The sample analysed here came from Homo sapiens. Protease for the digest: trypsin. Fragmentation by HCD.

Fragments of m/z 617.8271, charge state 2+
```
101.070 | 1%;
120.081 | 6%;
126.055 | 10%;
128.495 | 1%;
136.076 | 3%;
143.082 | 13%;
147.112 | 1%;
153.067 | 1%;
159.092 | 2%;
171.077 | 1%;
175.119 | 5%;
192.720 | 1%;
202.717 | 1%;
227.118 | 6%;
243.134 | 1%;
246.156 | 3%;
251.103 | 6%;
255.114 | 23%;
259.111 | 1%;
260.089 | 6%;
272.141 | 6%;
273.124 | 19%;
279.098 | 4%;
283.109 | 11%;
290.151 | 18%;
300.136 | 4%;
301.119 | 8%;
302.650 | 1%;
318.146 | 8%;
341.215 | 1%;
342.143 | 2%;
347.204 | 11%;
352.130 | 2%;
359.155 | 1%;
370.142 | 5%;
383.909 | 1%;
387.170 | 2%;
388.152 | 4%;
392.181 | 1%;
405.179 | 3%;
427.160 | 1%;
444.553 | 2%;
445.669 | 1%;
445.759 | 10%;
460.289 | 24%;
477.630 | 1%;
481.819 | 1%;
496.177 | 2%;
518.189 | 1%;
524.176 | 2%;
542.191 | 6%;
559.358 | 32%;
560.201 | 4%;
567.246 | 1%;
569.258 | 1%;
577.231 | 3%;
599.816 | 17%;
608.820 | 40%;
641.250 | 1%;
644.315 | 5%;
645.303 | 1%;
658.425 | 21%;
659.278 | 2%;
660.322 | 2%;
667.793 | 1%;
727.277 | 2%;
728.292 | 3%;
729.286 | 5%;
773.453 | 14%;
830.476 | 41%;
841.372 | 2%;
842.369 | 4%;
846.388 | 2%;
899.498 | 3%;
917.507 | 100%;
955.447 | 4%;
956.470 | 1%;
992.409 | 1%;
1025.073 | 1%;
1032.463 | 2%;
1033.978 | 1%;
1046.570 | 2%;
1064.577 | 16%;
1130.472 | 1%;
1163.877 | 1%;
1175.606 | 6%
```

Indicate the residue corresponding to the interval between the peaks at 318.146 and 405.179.
Spacing 87.033 -> serine (S), residue mass 87.032.

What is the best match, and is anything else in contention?
[Acetyl]-QFSGDVVLTAR - 99%

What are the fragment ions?
  175.119 y1
  246.156 y2
  347.204 y3
  460.289 y4
  559.358 y5
  658.425 y6
  773.453 y7
  830.476 y8
  917.507 y9
  1064.577 y10
  171.077 b1
  318.146 b2
  405.179 b3
  577.231 b5
  899.498 y9-H2O
  1046.570 y10-H2O
  300.136 b2-H2O
  301.119 b2-NH3
  387.170 b3-H2O
  388.152 b3-NH3
  560.201 b5-NH3
  143.082 a1
  290.151 a2
  608.820 prec-H2O++
  260.089 internal SGD
  359.155 internal SGDV
  101.070 imm Q
  120.081 imm F

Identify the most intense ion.
The peak at m/z 917.507 is assigned to y9, which represents the last 9 residues (SGDVVLTAR), charge 1+.

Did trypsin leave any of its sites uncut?
The peptide contains none.

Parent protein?
Carbonyl reductase [NADPH] 3 (CBR3, O75828), residues 28 to 38.